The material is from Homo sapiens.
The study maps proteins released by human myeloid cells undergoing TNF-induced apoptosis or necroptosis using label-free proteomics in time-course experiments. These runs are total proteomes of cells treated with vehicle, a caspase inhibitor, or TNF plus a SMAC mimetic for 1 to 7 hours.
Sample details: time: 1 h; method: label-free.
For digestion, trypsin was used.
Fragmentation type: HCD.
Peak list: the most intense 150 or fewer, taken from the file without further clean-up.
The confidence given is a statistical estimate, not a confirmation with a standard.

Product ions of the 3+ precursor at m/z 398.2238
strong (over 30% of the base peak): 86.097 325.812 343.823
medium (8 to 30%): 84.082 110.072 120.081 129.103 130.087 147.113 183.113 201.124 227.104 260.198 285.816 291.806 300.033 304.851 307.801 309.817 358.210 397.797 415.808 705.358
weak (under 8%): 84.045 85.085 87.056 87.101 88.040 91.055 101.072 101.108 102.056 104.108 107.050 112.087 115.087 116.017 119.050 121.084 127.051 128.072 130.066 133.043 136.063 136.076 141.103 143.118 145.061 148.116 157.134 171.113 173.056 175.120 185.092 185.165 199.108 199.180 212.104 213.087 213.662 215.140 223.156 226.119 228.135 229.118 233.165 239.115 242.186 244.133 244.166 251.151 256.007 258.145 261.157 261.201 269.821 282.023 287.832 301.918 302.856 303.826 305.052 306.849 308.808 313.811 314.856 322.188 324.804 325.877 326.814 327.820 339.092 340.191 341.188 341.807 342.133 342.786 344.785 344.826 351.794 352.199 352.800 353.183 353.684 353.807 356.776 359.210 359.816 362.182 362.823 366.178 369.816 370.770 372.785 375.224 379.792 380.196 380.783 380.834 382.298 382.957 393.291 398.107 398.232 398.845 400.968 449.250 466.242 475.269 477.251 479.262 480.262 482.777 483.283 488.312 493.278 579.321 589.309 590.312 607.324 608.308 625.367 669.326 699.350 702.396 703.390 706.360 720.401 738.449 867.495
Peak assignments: 147.113 is y1; 260.198 is y2; 375.224 is y3; 488.312 is y4; 625.367 is y5; 738.449 is y6; 867.495 is y7; 482.777 is y8^2; 322.188 is y8^3; 229.118 is b2; 705.358 is b6; 353.183 is b6^2; 129.103 is y1-18; 130.087 is y1-17; 242.186 is y2-18; 201.124 is a2; 342.133 is internal DPE; 362.182 is internal ELH-18; 366.178 is internal HLD; 380.196 is internal ELH; 477.251 is internal PELH; 479.262 is internal LHLD; 493.278 is internal ELHL; 84.045 is imm E-18; 84.082 is imm K-17; 86.097 is imm L/I; 88.040 is imm D; 101.108 is imm K; 102.056 is imm E; 110.072 is imm H; 85.085 is imm K-17 isotope; 87.101 is imm L/I isotope; 148.116 is y1 isotope; 261.201 is y2 isotope; 353.684 is b6^2 isotope; 480.262 is internal LHLD isotope; 483.283 is y8^2 isotope; 706.360 is b6 isotope
Candidate sequences: {"LDPELHLDIK": "99%"}
Formula: C54H89N13O17
Calculated mass: 1191.6499 Da
Neutral mass: 1191.650 Da
Order not shown by the fragments: L1-D2